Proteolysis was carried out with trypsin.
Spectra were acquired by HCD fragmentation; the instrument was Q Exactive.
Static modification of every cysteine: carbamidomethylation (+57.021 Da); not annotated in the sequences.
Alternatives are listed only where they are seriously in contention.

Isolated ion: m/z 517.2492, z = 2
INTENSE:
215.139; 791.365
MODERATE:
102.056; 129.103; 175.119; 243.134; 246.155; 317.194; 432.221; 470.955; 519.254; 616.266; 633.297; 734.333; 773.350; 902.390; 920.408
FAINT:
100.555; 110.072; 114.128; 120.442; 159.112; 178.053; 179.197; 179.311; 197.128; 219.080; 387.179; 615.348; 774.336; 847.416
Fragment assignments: 175.119 [y1]; 246.155 [y2]; 317.194 [y3]; 432.221 [y4]; 519.254 [y5]; 633.297 [y6]; 791.365 [y8]; 920.408 [y9]; 243.134 [b2]; 616.266 [y6-NH3]; 773.350 [y8-H2O]; 774.336 [y8-NH3]; 387.179 [y8-H2O^2]; 902.390 [y9-H2O]; 215.139 [a2]; 102.056 [immonium E]
Rank 1: LEGTNSDAAR
P(correct): 0.95
Next best: nothing close
Modified residues: none | Molecular formula: C40H68N14O18 | Order not shown by the fragments: G3-T4